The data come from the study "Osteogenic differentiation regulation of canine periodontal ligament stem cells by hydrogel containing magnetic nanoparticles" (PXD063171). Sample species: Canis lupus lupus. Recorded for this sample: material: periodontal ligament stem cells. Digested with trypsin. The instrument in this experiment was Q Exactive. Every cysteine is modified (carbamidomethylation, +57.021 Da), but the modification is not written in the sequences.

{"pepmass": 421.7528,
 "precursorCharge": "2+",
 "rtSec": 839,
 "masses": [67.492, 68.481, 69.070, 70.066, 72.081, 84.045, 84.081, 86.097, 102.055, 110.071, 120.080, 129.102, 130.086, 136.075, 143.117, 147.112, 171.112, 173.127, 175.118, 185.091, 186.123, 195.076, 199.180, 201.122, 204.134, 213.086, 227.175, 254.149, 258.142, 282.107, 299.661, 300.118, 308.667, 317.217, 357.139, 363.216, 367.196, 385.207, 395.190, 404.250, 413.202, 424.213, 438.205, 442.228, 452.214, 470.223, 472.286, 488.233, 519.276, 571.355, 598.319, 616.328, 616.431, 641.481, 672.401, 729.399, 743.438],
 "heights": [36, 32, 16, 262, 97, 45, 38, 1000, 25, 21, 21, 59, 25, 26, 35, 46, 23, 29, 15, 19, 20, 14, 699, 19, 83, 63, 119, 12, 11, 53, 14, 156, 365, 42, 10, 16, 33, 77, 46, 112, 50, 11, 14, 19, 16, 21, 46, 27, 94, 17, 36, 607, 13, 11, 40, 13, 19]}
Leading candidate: LIPDSIGK
P(correct): 95%
Mods: none | Formula: C38H67N9O12 | Matched intensity: 83% | Precursor neutral mass: 841.491 Da | Stretches of unproven order: none
Interpreted peaks: 147.112 is y1; 204.134 is y2; 317.217 is y3; 404.250 is y4; 519.276 is y5; 616.328 is y6; 308.667 is y6++; 227.175 is b2; 129.102 is y1-H2O; 130.086 is y1-NH3; 186.123 is y2-H2O; 598.319 is y6-H2O; 299.661 is y6-H2O++; 199.180 is a2; 173.127 is internal SI-CO; 185.091 is internal PD-CO; 201.122 is internal SI; 213.086 is internal PD; 258.142 is internal SIG; 282.107 is internal PDS-H2O; 300.118 is internal PDS; 413.202 is internal IPDS; 470.223 is internal PDSIG; 70.066 is imm. P; 84.081 is imm. K-NH3; 86.097 is imm. L/I
Another precursor seems to contribute: VATVSLPR/2 at m/z 421.76, with 171.112 is b2; 175.118 is y1; 472.286 is y4; 571.355 is y5; 672.401 is y6; 743.438 is y7